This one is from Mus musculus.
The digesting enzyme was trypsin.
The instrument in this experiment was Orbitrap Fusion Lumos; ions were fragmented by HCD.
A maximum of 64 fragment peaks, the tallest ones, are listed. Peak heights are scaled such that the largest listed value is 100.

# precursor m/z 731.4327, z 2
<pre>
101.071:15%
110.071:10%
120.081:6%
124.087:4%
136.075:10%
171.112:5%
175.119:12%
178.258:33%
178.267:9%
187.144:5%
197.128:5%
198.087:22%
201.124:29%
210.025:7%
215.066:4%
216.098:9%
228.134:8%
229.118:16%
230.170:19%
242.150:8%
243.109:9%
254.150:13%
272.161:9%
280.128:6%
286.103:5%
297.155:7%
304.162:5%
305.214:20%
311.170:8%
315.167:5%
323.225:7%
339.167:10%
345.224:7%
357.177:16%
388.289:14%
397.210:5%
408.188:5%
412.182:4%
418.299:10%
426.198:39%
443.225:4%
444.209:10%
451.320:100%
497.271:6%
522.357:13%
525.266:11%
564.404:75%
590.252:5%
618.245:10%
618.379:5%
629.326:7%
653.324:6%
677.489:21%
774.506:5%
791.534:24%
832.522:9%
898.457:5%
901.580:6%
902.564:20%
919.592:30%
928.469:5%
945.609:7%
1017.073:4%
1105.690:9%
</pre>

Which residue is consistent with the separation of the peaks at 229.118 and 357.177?
Between the peaks lies a gap of 128.059, matching glutamine (Q), for which the residue mass is 128.059.

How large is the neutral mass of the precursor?
1460.851 Da, i.e. (m/z − 1.00728) × 2.

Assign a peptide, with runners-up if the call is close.
1. DLQSVQNLLK[TMTpro], almost certain, 99%

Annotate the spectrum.
m/z 451.320: y1
m/z 564.404: y2
m/z 426.198: b4-H2O
m/z 919.592: y5
m/z 201.124: a2
m/z 791.534: y4
m/z 198.087: QS-H2O internal
m/z 677.489: y3
m/z 902.564: y5-NH3
m/z 305.214: cleaved tag
m/z 357.177: b3
m/z 229.118: b2
m/z 101.071: imm. Q
m/z 525.266: b5-H2O
m/z 444.209: b4
m/z 339.167: b3-H2O
m/z 216.098: QS internal
m/z 1105.690: y7
m/z 243.109: QN internal
m/z 228.134: VQ internal
m/z 242.150: LQ internal
m/z 297.155: QSV-H2O internal
m/z 653.324: b6-H2O
m/z 898.457: b8
m/z 774.506: y4-NH3
m/z 315.167: QSV internal
m/z 443.225: QSVQ internal